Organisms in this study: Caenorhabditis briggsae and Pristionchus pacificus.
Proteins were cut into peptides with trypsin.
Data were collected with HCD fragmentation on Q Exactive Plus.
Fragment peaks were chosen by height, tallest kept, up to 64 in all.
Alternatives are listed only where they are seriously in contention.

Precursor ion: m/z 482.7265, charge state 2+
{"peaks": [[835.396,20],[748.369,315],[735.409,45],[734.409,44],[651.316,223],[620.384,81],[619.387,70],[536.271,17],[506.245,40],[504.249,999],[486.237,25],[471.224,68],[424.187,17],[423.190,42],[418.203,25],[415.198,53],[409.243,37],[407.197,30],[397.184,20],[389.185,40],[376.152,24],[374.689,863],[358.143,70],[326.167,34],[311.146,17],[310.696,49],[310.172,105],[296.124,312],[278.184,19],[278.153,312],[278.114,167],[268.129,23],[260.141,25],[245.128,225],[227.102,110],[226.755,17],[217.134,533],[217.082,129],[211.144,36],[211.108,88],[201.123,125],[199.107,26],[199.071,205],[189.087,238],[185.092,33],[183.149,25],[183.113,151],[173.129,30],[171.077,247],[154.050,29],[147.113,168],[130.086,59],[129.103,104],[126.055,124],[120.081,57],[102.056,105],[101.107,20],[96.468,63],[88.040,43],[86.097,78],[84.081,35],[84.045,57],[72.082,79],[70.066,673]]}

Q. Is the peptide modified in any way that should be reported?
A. No, nothing to report.

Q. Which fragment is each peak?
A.
70.07,imm. P
84.05,imm. E-H2O
84.08,imm. K-NH3
101.11,imm. K
102.06,a1
120.08,imm. F
129.10,y1-H2O
130.09,y1-NH3
147.11,y1
185.09,int(SP)
189.09,a2
199.07,b2-H2O
199.11,int(PE-CO)
217.08,b2
217.13,int(PF-CO)
227.10,int(PE)
245.13,int(PF)
260.14,y2-H2O
278.15,y2
296.12,b3-H2O
358.14,int(PEM)
374.69,y6++
389.19,y3-H2O
407.20,y3
418.20,y7++
471.22,int(PFPE)
486.24,y4-H2O
504.25,y4
651.32,y5
748.37,y6
835.40,y7

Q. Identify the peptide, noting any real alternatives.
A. ESPFPEMK, probability 0.99

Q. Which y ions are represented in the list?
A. y1, y2, y3, y4, y5, y6 and y7.

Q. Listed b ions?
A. b2.